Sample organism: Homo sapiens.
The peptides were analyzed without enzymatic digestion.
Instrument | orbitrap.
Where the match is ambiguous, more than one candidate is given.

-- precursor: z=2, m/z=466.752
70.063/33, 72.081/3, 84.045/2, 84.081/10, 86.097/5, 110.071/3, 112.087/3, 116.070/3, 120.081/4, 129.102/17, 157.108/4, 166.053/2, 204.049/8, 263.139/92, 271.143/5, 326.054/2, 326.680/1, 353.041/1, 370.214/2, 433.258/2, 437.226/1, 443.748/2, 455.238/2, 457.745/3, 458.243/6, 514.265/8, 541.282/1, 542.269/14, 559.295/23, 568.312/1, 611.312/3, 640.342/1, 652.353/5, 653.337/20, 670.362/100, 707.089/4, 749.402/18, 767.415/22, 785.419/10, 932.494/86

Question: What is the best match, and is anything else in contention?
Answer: RPSGGSKPF (0.99)

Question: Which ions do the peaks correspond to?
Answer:
- 263.139: y2
- 455.238: b5
- 542.269: b6
- 670.362: b7
- 767.415: b8
- 437.226: b5-H2O
- 652.353: b7-H2O
- 653.337: b7-NH3
- 326.680: b7-H2O++
- 749.402: b8-H2O
- 457.745: precursor-H2O++
- 932.494: precursor
- 514.265: PSGGSK internal
- 70.063: Imm-P
- 84.081: Imm-K-NH3
- 112.087: Imm-R-NH3
- 120.081: Imm-F

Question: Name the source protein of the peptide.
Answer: Rho GTPase-activating protein 31 (ARHGAP31, Q2M1Z3), residues 1328 to 1336.

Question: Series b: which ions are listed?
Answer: b5, b6, b7 and b8.